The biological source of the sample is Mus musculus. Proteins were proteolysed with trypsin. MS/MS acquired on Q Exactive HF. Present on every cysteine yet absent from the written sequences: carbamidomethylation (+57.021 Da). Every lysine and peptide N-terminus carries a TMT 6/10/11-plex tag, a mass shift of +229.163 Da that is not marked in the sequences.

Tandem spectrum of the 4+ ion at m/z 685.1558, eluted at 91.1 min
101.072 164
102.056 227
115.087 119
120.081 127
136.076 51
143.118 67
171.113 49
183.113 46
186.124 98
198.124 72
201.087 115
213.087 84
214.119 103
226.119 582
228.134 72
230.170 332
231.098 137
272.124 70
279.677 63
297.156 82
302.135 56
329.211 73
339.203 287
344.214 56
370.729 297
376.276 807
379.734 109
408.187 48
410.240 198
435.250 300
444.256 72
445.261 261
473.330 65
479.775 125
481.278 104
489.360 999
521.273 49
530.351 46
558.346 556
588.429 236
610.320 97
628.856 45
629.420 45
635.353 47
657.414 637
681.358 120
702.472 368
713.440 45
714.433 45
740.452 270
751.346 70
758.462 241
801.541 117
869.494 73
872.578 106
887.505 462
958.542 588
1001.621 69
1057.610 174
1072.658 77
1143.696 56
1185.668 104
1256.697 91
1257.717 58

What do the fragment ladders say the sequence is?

Precursor neutral mass is 2736.594 Da (m/z 685.1558, charge state 4+).

y ladder as read from the C-terminus, with water plus a proton (19.018) as the base:
y1 376.276: +357.258 = K(+229.16)
y2 489.360: +113.084 = L/I
y3 588.429: +99.069 = V
y4 702.472: +114.043 = N
y5 801.541: +99.069 = V
y6 872.578: +71.037 = A
y7 1001.621: +129.043 = E
y8 1072.658: +71.037 = A
y9 1143.696: +71.038 = A
From the last y ion up to MH+: 1593.91 = a gap that this step does not resolve

b series, N-terminal end first, starting from the mass of a proton (1.007):
b1 344.214: +343.207 = N with the terminal +229.16
b2 445.261: +101.047 = T
b3 558.346: +113.085 = L/I
b4 657.414: +99.068 = V
b5 758.462: +101.048 = T
b6 887.505: +129.043 = E
b7 958.542: +71.037 = A
b8 1057.610: +99.068 = V
b9 1185.668: +128.058 = Q
b10 1256.697: +71.029 = A

The complement of y 1143.696 lies 338.22 from b 1256.697: a gap that this step does not resolve

What the steps support is NTLVTEAVQA[gap 338.22]AAEAVNVLK; they leave the rest open. Read L as L or I.

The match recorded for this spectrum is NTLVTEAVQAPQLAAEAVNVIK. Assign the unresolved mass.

PQL weighs 338.195, for the gap of 338.22.
Whole peptide: calculated 2736.579 Da, measured 2736.594.

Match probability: 99%
Peak identities: 376.276: y(1), 489.360: y(2), 588.429: y(3), 702.472: y(4), 801.541: y(5), 872.578: y(6), 1001.621: y(7), 1072.658: y(8), 1143.696: y(9), 344.214: b(1), 445.261: b(2), 558.346: b(3), 657.414: b(4), 758.462: b(5), 887.505: b(6), 958.542: b(7), 1057.610: b(8), 1185.668: b(9), 1256.697: b(10), 740.452: b(5)-18, 869.494: b(6)-18, 530.351: a(3), 629.420: a(4), 143.118: internal AV-28, 171.113: internal AV, 186.124: internal VN-28, 198.124: internal PQ-28, 201.087: internal EA, 213.087: internal TE-18, 214.119: internal VN, 226.119: internal PQ, 228.134: internal VQ, 231.098: internal TE, 272.124: internal AAE, 297.156: internal QAP, 302.135: internal TEA, 339.203: internal PQL, 410.240: internal APQL, 481.278: internal PQLAA, 610.320: internal PQLAAE, 101.072: imm. Q, 102.056: imm. E, 230.170: whole tag